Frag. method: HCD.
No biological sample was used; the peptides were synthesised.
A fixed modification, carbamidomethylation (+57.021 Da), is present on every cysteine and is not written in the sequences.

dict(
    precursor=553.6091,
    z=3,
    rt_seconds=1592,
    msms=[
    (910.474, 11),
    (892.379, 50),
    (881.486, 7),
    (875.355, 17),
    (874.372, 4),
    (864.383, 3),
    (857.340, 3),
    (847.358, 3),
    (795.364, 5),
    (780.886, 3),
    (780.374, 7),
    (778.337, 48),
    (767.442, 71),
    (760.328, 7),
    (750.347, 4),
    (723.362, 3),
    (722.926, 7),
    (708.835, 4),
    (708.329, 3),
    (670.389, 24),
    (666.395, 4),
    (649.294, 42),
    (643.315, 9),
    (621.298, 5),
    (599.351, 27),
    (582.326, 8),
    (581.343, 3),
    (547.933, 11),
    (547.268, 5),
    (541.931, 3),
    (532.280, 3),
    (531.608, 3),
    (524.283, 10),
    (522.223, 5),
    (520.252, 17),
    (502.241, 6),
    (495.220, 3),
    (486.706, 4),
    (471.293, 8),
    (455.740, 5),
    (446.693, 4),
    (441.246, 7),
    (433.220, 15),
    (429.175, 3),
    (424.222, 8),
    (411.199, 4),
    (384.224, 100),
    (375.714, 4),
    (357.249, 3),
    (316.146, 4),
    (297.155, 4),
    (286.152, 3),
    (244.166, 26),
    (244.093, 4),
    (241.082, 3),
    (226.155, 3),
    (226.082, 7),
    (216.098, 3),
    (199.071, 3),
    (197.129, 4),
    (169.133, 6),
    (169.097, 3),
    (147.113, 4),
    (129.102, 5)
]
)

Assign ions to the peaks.
y(1) +K at 147.113, y(2) +P at 244.166, y(3) +L at 357.249, y(4) +N at 471.293, y(5) +Q at 599.351, y(6) +A at 670.389, y(7) +P at 767.442, y(7)^2 at 384.224, y(8) +N at 881.486, y(8)^2 at 441.246, b(2) +RE at 286.152, b(3) +F at 433.220, b(4) +S at 520.252, b(5) +E at 649.294, b(6) +E at 778.337, b(7) +N at 892.379, b(7)^2 at 446.693, b(8)^2 +P at 495.220, b(12)^2 at 708.329, y(1)-H2O at 129.102, y(2)-H2O at 226.155, y(5)-NH3 at 582.326, y(7)-NH3^2 at 375.714, b(4)-H2O at 502.241, b(5)-H2O^2 at 316.146, b(6)-H2O at 760.328, b(7)-H2O at 874.372, b(7)-NH3 at 875.355, b(8)-NH3^2 at 486.706, b(9)-NH3^2 at 522.223, a(5) at 621.298, a(6) at 750.347, a(7) at 864.383, precursor-NH3^3 at 547.933, internal-PA at 169.097, internal-EN-CO at 216.098, internal-EN-H2O at 226.082, internal-EN at 244.093, internal-PAQ at 297.155, internal-NPAQ at 411.199, internal-PAQNL at 524.283, b(12)^2+i at 708.835

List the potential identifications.
REFSEENPAQNLPK [0.99]

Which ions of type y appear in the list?
y1, y2, y3, y4, y5, y6, y7 and y8.